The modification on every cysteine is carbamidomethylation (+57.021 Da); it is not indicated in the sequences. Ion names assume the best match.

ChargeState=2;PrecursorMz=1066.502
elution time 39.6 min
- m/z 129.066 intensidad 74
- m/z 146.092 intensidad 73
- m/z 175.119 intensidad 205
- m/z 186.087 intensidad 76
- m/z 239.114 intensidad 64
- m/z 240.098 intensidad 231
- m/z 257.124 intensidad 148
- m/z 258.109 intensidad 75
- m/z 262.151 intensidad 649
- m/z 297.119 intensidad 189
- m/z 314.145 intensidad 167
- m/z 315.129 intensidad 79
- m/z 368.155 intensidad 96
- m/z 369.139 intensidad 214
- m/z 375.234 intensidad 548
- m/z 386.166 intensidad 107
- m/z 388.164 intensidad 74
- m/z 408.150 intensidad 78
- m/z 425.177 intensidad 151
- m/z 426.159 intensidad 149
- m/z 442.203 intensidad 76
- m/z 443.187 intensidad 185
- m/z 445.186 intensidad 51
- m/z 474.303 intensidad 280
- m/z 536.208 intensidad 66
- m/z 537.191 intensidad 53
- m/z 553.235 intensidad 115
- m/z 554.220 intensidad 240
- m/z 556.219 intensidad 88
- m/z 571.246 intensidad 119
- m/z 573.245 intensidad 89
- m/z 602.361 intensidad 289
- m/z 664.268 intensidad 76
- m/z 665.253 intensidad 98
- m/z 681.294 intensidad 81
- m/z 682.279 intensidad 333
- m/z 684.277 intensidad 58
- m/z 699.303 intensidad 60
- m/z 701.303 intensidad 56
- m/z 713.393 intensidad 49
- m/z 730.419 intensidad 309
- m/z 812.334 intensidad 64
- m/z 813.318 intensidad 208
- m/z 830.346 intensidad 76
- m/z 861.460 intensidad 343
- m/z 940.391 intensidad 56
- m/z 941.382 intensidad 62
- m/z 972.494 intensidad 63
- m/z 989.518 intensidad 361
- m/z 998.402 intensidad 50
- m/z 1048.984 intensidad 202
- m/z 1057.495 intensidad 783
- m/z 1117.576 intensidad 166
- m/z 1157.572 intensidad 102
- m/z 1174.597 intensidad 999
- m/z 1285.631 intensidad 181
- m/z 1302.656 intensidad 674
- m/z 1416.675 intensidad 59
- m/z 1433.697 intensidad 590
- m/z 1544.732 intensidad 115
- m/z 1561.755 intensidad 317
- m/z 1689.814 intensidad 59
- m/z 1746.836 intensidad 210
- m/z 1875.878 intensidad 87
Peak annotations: 1174.597 y10; 1057.495 precursor-18^2; 1302.656 y11; 262.151 y2; 1433.697 y12; 375.234 y3; 989.518 y8; 861.460 y7; 682.279 b6-17; 1561.755 y13; 730.419 y6; 602.361 y5; 474.303 y4; 554.220 b5-17; 240.098 b2-17; 369.139 b3-17; 1746.836 y15; 813.318 b7-17; 175.119 y1; 443.187 b4; 1285.631 y11-17; 314.145 int(GQQ); 1117.576 y9; 425.177 b4-18; 426.159 b4-17; 257.124 b2; 571.246 b5; 553.235 b5-18; 1544.732 y13-17; 386.166 b3; 1157.572 y10-17; 368.155 b3-18; 1875.878 y16; 681.294 b6-18; 315.129 int(QQ(deam)G); 186.087 int(GQ); 830.346 b7; 442.203 int(QGQQ); 258.109 int(QQ(deam)); 388.164 int(QQM); 812.334 b7-18; 239.114 b2-18; 972.494 y8-17; 941.382 b8-17; 699.303 b6; 1689.814 y14; 1416.675 y12-17; 940.391 b8-18; 445.186 int(GQQM); 998.402 b9-17; 713.393 y6-17
Proposed peptide: QQQ(deam)GQQMQGQQMQQVISR
Match confidence: very high, 98%
Theoretical neutral mass: 2130.9899 Da
Explained intensity: 90%
Bonds covered: 16 of 17
Precursor neutral mass: 2130.989 Da
Order not fixed by the main ion series: none

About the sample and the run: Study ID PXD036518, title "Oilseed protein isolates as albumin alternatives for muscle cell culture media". Recorded for this sample: organism: Brassica napus; material: rapeseed protein isolate; extract: alkaline extraction, acid precipitation, soluble at pH 7.2, ultrafiltration 3 kDa. Cleaved with trypsin. Spectra were acquired by HCD fragmentation; the instrument was Orbitrap Exploris 480.